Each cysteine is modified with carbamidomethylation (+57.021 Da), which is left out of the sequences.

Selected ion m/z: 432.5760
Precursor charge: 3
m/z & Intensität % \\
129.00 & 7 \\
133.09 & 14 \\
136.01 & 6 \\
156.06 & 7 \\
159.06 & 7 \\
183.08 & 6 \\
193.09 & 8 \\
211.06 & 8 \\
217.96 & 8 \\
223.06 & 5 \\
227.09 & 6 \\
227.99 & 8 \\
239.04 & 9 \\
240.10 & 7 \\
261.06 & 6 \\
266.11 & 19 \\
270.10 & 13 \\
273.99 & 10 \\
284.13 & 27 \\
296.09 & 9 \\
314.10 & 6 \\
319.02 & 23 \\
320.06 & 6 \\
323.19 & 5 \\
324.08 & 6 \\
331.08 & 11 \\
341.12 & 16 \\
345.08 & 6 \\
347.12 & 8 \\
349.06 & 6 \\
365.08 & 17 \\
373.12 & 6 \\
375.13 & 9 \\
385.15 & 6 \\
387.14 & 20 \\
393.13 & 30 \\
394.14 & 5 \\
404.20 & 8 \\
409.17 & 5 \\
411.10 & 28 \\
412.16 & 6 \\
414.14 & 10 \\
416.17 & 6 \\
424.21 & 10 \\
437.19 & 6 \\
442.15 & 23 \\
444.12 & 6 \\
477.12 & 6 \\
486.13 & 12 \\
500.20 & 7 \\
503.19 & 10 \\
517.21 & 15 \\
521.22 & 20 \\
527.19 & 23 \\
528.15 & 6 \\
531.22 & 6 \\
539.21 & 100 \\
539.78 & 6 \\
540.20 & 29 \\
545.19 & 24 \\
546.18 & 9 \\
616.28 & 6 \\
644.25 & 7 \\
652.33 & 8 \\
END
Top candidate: TGCLLVIPGTHK (high)
PTMs: only the fixed ones
Formula: C57H98N16O16S
Explained intensity: 44%
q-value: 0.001
Protein: Phytanoyl-CoA dioxygenase (Tery_3102, Q10ZT9)
Position in protein: 157-168
Species: Trichodesmium erythraeum
Order not fixed by the main ion series: T1-G2, H11-K12
Annotated peaks:
mz,ion
129.00,y1-H2O
159.06,b2
266.11,y2-H2O
270.10,y5 2+
284.13,y2
319.02,b3
385.15,y3
414.14,b4-H2O
442.15,y4
517.21,a5
521.22,y5-H2O
527.19,b5-H2O
528.15,b5-H2O iso1
539.21,y5
545.19,b5
546.18,b5 iso1
644.25,b6
652.33,y6

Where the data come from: Sample: Trichodesmium erythraeum IMS101. Proteins were cut into peptides with trypsin. Spectra from Orbitrap Fusion. Fragment m/z values are accurate only to about 0.5.